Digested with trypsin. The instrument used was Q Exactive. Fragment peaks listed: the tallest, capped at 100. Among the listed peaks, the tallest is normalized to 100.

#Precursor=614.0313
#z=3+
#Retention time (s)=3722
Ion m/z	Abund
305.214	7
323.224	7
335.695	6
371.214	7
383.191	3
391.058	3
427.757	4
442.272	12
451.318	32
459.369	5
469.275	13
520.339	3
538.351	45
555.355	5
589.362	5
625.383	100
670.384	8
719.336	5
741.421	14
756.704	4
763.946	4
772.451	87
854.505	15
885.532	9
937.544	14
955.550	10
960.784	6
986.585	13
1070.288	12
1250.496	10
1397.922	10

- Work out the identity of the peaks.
  451.318 → y_1+ +K[TMTpro]
538.351 → y_2+ +S
625.383 → y_3+ +S
772.451 → y_4+ +F
885.532 → y_5+ +L
986.585 → y_6+ +T
442.272 → b_1+ +[TMTpro]-H
555.355 → b_2+ +L
670.384 → b_3+ +D
335.695 → b_3++
741.421 → b_4+ +A
371.214 → b_4++
854.505 → b_5+ +L
427.757 → b_5++
955.550 → b_6+ +T
520.339 → y_2-H2O+
937.544 → b_6-H2O+
469.275 → b_6-H2O++
305.214 → intact tag

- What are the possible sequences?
  [TMTpro]-HLDALTLFSSK[TMTpro] [firm]

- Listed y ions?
  y1, y2, y3, y4, y5 and y6.